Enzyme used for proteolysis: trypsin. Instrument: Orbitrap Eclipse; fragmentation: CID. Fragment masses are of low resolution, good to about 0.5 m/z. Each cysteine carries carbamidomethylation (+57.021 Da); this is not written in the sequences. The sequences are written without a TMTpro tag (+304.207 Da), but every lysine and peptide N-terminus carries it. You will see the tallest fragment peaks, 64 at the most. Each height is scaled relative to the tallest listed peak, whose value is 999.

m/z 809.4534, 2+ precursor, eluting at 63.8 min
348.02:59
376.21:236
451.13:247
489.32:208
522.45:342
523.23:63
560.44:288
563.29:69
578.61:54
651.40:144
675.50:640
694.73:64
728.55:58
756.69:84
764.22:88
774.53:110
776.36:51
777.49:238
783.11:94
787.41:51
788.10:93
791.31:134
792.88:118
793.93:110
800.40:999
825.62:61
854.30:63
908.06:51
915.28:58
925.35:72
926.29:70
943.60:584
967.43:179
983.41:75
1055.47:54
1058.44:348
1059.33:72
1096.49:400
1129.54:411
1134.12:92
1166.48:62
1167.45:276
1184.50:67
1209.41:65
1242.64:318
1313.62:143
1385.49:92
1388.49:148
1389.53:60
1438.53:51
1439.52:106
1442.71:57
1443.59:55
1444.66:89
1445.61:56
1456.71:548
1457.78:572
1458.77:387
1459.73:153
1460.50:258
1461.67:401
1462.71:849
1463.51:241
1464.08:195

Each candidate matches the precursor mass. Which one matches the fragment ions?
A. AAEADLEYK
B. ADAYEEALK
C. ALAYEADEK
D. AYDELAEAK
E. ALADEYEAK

E, i.e. ALADEYEAK. Match counts for b and y ions: 4 for A, 7 for B, 8 for C, 9 for D and 14 for E.

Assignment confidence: almost certain
Marked peaks: b1 (376.21), y1 (451.13), b2 (489.32), y2 (522.45), b3 (560.44), y3 (651.40), b4 (675.50), a5 (776.36), b5-NH3 (787.41), p-H2O++ (800.40), y5-H2O (925.35), y5 (943.60), b6 (967.43), y6 (1058.44), y6 M+1 (1059.33), b7 (1096.49), y7 (1129.54), b8 (1167.45), y8 (1242.64)